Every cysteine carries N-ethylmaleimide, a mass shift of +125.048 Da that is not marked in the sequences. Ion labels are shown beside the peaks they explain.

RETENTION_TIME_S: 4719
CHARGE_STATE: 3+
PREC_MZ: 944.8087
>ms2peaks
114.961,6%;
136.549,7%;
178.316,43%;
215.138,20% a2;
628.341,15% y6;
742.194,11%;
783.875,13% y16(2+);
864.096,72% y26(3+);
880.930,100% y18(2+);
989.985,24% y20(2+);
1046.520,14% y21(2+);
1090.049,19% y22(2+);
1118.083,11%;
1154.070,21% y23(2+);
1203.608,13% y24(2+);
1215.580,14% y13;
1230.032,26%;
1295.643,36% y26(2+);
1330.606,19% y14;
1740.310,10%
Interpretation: EIPSVQSLFAPPHVN(+0.98)GADVSSAPSTPAR
Match confidence: fairly confident
Other possibilities: none found
Mods: deamidation on N15
Elemental formula: C124H194N34O42
Monoisotopic mass: 2831.4090 Da
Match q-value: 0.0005
Measured neutral mass: 2831.404 Da
Order not fixed by the main ion series: E1-I2, P3-S4, F9-A10, H13-V14, G16-A22, P23-R28

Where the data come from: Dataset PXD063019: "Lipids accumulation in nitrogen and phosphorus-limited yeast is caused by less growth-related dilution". The study's record names Yarrowia lipolytica and Rhodotorula toruloides. Sample conditions: strain: IFO0880; material: cells; method: label-free data-dependent acquisition, Orbitrap Fusion Lumos. Proteins were cut into peptides with trypsin. MS2 fragmentation method: HCD.